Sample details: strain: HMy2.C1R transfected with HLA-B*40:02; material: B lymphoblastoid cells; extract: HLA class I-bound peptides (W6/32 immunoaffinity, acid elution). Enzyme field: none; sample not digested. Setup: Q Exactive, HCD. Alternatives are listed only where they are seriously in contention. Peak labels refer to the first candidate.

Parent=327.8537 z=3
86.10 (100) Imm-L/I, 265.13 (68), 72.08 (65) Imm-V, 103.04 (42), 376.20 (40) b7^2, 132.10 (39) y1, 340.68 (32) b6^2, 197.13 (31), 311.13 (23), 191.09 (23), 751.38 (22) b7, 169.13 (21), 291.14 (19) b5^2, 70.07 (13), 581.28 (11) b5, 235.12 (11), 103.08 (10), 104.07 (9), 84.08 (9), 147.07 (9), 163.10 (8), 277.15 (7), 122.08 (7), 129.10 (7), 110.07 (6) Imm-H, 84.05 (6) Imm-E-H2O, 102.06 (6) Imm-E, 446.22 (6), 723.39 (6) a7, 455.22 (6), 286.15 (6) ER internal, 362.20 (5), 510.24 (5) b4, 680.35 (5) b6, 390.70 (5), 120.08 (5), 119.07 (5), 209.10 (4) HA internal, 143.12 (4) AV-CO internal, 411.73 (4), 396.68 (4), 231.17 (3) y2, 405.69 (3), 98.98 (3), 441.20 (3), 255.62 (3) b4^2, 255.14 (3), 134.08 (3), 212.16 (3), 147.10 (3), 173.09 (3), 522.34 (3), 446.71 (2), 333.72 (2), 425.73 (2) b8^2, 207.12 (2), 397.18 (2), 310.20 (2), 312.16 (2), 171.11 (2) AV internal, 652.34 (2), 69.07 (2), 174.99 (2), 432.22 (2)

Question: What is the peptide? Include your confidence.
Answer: SERHAVAVL
Assignment confidence: 99%

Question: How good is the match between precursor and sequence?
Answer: The calculated m/z comes out at 327.8541, for an error of -1.1 ppm.

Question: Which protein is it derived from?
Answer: SWI/SNF-related matrix-associated actin-dependent regulator of chromatin subfamily A-like protein 1 (SMARCAL1, Q9NZC9), residues 774 to 782.

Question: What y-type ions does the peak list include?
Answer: y1 and y2.